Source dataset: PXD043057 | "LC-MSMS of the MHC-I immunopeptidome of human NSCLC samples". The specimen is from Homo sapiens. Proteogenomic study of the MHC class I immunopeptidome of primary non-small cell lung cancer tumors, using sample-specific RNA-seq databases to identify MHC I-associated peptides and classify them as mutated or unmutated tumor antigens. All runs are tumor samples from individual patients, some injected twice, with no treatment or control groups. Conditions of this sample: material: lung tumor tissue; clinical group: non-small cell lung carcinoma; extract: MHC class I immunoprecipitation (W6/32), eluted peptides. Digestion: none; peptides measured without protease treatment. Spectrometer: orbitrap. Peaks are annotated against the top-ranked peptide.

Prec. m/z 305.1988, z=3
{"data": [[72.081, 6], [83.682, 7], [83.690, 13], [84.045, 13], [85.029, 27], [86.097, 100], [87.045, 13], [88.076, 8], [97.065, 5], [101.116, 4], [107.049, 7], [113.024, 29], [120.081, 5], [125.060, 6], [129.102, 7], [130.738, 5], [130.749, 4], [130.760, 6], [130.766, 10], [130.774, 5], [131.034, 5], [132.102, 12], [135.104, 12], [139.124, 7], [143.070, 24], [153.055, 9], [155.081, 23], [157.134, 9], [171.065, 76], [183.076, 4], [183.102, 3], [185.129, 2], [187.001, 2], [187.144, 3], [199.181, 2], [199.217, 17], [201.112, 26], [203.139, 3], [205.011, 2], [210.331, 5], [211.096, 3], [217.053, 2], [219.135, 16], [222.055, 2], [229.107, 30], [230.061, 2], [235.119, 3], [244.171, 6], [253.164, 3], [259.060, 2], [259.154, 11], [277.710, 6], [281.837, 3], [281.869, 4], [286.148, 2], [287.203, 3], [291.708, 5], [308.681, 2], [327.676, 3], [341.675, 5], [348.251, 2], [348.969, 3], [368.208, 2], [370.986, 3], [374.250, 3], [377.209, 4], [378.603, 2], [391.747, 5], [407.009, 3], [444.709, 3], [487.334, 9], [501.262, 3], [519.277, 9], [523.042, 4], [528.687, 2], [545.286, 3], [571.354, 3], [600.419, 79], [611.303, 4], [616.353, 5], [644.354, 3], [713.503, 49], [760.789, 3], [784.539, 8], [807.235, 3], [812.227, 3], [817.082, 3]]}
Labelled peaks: {"y1": 132.102, "y2": 203.139, "y4": 487.334, "y4++": 244.171, "y5": 600.419, "y6": 713.503, "y7": 784.539, "b7++": 391.747, "y2-H2O": 185.129, "b2-H2O": 183.076, "Imm-E-H2O": 84.045, "Imm-L/I": 86.097}
Possible sequences:
#1 EAIIRKAL - very strong, 99%
Modified residues: none | Formula: C41H76N12O11 | Protein's organism: Homo sapiens | Measured neutral mass: 912.575 Da | Order not shown by the fragments: R5-K6